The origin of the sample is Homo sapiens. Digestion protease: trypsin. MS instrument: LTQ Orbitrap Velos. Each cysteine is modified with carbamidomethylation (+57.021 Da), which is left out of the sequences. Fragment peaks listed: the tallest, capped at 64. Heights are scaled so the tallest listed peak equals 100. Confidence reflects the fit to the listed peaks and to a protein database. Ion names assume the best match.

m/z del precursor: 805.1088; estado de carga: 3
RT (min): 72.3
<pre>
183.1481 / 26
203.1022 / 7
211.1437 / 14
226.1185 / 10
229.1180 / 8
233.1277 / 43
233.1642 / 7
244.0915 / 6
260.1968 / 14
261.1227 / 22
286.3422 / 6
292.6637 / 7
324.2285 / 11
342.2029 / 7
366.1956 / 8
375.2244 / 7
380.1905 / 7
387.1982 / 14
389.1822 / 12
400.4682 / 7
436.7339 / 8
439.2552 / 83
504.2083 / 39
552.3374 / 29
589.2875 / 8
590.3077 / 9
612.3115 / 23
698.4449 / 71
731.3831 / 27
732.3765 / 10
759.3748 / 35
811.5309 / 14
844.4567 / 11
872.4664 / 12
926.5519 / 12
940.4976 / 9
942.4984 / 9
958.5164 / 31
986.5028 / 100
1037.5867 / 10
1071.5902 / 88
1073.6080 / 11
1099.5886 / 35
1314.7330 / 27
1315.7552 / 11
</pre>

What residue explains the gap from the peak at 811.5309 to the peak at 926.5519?
Delta = 115.0210; match: aspartate (D) (residue mass 115.0269).

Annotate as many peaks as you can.
183.1481: LP-CO internal, 203.1022: a2, 211.1437: LP internal, 226.1185: PQ internal, 229.1180: DL internal, 233.1277: PY-CO internal, 244.0915: QD internal, 260.1968: y2, 261.1227: PY internal, 324.2285: LPL internal, 342.2029: LLD internal, 375.2244: y3, 380.1905: b6++, 387.1982: b3, 389.1822: PYQ internal, 436.7339: b7++, 439.2552: DLPL internal, 504.2083: PYQD internal, 552.3374: PLLDI internal, 590.3077: b10-NH3++, 612.3115: b5, 698.4449: y6, 731.3831: a6, 759.3748: b6, 811.5309: y7, 872.4664: b7, 926.5519: y8, 958.5164: a8, 986.5028: b8, 1037.5867: y9-NH3, 1071.5902: a9, 1099.5886: b9, 1314.7330: y11

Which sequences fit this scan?
TERPQFLNLPYQDLPLLDIK
Match confidence: near certain, 99%